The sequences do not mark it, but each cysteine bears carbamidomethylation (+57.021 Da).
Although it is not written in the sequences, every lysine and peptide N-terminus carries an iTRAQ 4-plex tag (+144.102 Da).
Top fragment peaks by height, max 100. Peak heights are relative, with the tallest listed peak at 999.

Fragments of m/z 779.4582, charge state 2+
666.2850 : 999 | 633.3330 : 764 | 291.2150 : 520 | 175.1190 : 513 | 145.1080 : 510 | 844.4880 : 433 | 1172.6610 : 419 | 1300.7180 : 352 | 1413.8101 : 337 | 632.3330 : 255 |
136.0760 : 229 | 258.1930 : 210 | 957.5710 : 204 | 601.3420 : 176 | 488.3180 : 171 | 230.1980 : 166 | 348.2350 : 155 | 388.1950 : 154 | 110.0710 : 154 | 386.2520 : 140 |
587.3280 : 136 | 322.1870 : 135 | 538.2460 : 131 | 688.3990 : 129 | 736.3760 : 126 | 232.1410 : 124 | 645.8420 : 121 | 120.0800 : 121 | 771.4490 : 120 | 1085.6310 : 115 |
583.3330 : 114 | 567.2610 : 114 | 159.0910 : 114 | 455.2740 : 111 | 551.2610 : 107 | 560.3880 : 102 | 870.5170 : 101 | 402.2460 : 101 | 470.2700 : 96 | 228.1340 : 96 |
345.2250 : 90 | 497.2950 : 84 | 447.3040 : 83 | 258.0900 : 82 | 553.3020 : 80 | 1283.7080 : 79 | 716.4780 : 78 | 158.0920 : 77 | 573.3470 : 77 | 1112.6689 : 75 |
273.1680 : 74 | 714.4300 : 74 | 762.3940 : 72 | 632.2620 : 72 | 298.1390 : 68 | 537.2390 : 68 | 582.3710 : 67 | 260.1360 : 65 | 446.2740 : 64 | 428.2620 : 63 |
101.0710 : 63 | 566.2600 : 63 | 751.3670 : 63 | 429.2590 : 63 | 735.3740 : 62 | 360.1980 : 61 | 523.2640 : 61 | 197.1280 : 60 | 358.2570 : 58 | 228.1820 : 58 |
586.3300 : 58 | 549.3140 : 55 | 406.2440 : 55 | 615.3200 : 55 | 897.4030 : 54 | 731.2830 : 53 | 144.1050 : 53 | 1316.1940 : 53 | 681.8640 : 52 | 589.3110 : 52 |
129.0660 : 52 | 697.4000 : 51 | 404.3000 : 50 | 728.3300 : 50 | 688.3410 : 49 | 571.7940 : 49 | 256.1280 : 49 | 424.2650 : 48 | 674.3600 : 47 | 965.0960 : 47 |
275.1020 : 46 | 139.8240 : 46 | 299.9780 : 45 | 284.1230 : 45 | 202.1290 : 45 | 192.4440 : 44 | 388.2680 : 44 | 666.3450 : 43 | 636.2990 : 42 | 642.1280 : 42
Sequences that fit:
1) LQSQLGVAETVLR | firm, 99%
Elemental formula: C65[13C]3H120N19[15N]O21 | Calculated monoisotopic mass: 1556.9008 Da | Bond coverage: 9 of 12 | Source protein: FYVE and coiled-coil domain-containing protein 1 (Fyco1, Q8VDC1) | Position in protein: 768-780 | Protein's organism: Mus musculus
Matched peaks: 101.07 [Imm-Q], 145.11 [whole tag], 158.09 [y(1)-17], 175.12 [y(1)], 228.13 [int GVA], 230.20 [a(1)], 258.19 [b(1)], 358.26 [a(2)], 386.25 [b(2)], 455.27 [b(3)-18], 488.32 [y(4)], 573.35 [a(4)], 583.33 [b(4)-18], 601.34 [b(4)], 688.40 [y(6)], 697.40 [b(5)-17], 714.43 [b(5)], 771.45 [b(6)], 844.49 [y(8)], 870.52 [b(7)], 957.57 [y(9)], 1085.63 [y(10)], 1172.66 [y(11)], 1300.72 [y(12)]

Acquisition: The sample derives from Mus musculus. The sample: material: sperm; itraq mix: Cmtm4 knockout and wild type. The protein sample was treated with trypsin for digestion. Mass spectrometer: Q Exactive.